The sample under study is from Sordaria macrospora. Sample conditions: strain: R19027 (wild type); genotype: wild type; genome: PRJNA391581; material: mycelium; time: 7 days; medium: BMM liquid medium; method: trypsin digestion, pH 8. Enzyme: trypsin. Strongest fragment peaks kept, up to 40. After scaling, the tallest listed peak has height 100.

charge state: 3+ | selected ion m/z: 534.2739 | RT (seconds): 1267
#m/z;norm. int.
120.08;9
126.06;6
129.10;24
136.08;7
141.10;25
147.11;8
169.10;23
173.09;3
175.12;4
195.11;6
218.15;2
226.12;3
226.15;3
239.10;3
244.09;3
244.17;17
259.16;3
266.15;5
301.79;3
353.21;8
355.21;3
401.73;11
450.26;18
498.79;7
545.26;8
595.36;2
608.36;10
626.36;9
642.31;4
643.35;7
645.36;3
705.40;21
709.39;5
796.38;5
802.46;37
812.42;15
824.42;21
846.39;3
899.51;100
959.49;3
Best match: DKTAEPFGEGTLHAK
Confidence: 0.90
Competing matches: n/a
PTMs: none
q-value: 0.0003
Protein match: RNA 3'-terminal phosphate cyclase domain-containing protein (SMACR_01292, A0A8S8ZXJ5)
Position in protein: 433-447
Taxon: Sordaria macrospora
Precursor neutral mass: 1599.800 Da
Stretches of unproven order: D1-T3, A4-E5, G10-L12
Peak annotations: 120.08 -> imm. F | 129.10 -> y1-H2O | 147.11 -> y1 | 173.09 -> b3++ | 218.15 -> y2 | 226.12 -> b2-H2O | 355.21 -> y3 | 545.26 -> b5 | 608.36 -> y6-H2O | 626.36 -> y6 | 642.31 -> b6 | 812.42 -> y8 | 846.39 -> b8 | 959.49 -> y9
Likely interfering peptide: APPPPPAAPPR (2+), giving 169.10 -> b2 | 175.12 -> y1 | 266.15 -> b3 | 705.40 -> y7 | 802.46 -> y8 | 899.51 -> y9